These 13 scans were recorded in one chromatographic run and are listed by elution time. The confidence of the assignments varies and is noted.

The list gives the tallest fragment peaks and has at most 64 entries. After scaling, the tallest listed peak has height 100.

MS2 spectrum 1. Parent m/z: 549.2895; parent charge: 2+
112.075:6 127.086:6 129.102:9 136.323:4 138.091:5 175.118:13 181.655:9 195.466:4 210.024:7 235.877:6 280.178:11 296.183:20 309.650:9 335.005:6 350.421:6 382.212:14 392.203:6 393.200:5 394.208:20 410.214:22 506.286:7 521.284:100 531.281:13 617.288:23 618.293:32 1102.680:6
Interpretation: unidentified
Precursor neutral mass: 1096.564 Da

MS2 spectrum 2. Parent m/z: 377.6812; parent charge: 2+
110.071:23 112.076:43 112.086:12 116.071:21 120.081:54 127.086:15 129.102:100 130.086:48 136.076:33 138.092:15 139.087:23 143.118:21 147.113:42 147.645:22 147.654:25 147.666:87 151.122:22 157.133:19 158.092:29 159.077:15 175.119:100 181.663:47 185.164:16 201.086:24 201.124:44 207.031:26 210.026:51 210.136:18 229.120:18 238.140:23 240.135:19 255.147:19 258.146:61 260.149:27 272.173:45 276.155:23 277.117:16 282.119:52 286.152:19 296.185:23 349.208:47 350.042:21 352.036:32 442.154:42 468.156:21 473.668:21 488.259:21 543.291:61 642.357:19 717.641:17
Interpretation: unassigned
Precursor neutral mass: 753.348 Da

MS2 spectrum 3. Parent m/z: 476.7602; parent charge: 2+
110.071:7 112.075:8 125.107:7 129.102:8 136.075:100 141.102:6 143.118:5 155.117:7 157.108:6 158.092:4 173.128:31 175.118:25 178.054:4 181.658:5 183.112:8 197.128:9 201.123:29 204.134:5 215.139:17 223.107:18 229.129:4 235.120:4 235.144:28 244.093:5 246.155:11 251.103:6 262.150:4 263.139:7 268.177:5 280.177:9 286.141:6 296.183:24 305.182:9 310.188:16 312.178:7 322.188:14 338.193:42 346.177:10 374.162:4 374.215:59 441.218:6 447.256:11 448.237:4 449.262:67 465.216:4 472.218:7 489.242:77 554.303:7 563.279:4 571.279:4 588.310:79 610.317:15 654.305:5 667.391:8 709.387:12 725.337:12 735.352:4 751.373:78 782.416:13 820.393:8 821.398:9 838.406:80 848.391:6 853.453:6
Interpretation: VADLIEHR
Confidence in the match: probable, 90%
Other possibilities: none close
Explained intensity: 9%; Precursor neutral mass: 951.506 Da
Matched peaks:
  175.12 y(1)
  312.18 y(2)
  441.22 y(3)
  554.30 y(4)
  667.39 y(5)
  782.42 y(6)
  853.45 y(7)
  286.14 b(3)
  157.11 y(1)-H2O
  158.09 y(1)-NH3
  143.12 a(2)
  110.07 immonium H
Probably mixed in: LSYVDQAR/2 at m/z 476.25, with b(2) 201.12, y(2) 246.16, y(3) 374.22, y(4) 489.24, y(5) 588.31, y(6) 751.37, y(7) 838.41

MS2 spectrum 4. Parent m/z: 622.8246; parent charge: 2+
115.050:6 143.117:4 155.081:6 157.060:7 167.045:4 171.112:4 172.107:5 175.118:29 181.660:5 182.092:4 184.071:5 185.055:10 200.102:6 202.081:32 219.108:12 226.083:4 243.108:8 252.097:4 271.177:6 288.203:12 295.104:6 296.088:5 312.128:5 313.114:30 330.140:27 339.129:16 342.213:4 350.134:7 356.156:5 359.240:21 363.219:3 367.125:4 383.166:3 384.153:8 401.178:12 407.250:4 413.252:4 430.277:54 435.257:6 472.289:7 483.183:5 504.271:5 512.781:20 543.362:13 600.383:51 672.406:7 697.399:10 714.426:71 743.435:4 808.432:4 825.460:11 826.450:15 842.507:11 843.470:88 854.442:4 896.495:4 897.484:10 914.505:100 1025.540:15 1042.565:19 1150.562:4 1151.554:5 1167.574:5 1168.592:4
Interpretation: unassigned
Precursor neutral mass: 1243.635 Da
Some peaks fit a peptide that may have been co-isolated: SNQAENGIAALR/2 at m/z 622.32, with y(1) 175.12, b(2) 202.08, y(2) 288.20, b(3) 330.14, y(3) 359.24, b(4) 401.18, y(4) 430.28, y(5) 543.36, y(6) 600.38, y(7) 714.43, y(8) 843.47, y(9) 914.51, y(10) 1042.57

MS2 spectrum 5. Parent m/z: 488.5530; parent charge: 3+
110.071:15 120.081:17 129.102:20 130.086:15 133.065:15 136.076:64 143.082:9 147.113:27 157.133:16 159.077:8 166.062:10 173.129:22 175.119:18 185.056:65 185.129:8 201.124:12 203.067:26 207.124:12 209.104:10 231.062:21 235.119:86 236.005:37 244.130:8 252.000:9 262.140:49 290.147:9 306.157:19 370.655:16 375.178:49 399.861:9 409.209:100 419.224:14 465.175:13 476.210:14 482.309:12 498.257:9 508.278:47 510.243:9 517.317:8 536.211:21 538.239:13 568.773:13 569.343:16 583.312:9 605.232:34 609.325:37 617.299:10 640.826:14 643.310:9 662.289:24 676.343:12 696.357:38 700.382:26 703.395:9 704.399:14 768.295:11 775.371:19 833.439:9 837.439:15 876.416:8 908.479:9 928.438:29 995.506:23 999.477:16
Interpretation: unknown
Precursor neutral mass: 1462.637 Da
Some peaks fit a peptide that may have been co-isolated: LADAVSAHMSPPLR/3 at m/z 488.93, with y(1) 175.12, b(2) 185.13, y(4) 482.31, y(5) 569.34, y(6) 700.38, y(7) 837.44, y(8) 908.48, y(9) 995.51

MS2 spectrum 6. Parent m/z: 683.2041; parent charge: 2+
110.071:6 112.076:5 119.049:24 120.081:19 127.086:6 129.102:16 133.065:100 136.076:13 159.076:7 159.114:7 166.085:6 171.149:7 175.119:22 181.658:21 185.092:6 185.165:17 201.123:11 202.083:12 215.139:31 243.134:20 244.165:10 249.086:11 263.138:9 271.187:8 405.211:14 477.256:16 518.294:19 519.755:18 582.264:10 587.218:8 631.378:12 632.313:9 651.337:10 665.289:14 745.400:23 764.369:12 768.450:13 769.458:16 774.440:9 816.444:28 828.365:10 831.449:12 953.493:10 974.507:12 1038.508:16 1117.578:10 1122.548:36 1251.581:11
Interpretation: no reliable match
Precursor neutral mass: 1364.394 Da

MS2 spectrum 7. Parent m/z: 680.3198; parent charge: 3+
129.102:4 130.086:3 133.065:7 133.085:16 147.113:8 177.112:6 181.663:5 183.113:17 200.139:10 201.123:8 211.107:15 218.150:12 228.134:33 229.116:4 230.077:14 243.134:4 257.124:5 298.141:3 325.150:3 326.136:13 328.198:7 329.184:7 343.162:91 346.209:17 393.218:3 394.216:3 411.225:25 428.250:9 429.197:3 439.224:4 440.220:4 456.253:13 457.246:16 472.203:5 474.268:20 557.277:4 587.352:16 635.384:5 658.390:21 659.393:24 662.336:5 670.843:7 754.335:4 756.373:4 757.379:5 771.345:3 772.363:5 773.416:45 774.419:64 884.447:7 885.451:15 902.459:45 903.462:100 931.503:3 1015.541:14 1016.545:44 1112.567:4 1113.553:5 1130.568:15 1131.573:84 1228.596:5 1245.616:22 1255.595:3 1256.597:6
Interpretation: no peptide assigned
Precursor neutral mass: 2037.938 Da
Some peaks fit a peptide that may have been co-isolated: LNDLEDALQQAK/2 at m/z 679.35, with y(1) 147.11, y(2) 218.15, b(2) 228.13, b(3) 343.16, y(3) 346.21, y(4) 474.27, y(5) 587.35, y(6) 658.39, y(7) 773.42, y(8) 902.46, y(9) 1015.54, y(10) 1130.57

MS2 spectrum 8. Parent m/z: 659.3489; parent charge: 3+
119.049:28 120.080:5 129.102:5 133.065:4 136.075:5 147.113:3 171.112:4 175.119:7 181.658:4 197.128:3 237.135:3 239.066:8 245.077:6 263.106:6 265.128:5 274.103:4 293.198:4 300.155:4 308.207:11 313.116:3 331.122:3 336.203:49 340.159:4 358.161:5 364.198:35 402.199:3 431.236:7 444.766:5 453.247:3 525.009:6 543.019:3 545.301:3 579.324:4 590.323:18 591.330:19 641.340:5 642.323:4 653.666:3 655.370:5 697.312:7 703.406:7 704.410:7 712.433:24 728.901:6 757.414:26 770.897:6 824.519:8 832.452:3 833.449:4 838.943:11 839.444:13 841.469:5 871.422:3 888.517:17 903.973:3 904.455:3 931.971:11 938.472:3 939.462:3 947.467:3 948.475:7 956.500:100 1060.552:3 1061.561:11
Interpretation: unidentified
Precursor neutral mass: 1975.025 Da

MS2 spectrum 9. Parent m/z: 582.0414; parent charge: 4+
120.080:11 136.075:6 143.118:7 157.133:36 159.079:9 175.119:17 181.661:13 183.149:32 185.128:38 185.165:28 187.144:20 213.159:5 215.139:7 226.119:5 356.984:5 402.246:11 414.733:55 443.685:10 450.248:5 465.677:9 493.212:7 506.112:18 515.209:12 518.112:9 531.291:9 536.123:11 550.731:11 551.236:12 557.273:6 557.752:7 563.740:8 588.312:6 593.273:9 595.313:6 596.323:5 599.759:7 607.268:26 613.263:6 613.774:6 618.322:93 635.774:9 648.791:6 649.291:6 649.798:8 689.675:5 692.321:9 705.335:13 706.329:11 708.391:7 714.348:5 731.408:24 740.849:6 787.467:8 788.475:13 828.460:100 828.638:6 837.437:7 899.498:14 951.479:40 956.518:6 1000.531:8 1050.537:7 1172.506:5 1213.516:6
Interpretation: no confident match
Precursor neutral mass: 2324.136 Da

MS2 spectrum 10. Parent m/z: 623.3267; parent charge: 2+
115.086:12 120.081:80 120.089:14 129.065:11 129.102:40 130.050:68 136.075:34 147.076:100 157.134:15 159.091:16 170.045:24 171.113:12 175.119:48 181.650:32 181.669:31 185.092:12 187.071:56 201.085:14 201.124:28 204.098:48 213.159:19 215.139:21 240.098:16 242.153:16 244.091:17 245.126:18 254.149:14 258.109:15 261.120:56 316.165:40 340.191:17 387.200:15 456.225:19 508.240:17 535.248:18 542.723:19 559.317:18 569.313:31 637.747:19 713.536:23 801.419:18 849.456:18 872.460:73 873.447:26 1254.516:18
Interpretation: no confident match
Precursor neutral mass: 1244.639 Da

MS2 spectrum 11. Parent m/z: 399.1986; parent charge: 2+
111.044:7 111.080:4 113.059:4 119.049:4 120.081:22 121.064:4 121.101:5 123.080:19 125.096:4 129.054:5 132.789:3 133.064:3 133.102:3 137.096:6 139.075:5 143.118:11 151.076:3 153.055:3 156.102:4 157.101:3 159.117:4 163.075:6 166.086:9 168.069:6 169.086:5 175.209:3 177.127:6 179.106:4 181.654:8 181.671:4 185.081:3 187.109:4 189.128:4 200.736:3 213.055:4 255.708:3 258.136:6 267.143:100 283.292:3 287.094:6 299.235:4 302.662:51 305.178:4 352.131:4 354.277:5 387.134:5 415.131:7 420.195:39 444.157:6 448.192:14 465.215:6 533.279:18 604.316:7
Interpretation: no confident match
Precursor neutral mass: 796.383 Da

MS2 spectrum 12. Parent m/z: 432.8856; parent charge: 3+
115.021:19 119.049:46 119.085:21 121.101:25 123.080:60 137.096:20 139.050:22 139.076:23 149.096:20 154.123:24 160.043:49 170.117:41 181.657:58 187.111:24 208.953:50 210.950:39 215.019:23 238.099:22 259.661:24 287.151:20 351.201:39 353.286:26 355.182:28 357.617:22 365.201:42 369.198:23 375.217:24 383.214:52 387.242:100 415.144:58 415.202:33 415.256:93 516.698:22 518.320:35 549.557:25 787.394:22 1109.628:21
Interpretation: unknown
Precursor neutral mass: 1295.635 Da

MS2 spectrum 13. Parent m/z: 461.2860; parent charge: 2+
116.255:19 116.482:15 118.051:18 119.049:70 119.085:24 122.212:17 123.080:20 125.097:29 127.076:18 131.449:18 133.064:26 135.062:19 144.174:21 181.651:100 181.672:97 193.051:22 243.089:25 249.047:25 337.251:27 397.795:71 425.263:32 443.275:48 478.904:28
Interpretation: no confident match
Precursor neutral mass: 920.557 Da

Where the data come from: The sample derives from Mycobacterium tuberculosis H37Rv. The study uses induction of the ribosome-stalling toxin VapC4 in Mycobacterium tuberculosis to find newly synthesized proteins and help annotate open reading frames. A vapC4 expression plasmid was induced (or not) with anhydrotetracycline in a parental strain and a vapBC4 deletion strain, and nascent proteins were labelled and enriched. The proteins had been digested by trypsin. MS used: Orbitrap Eclipse.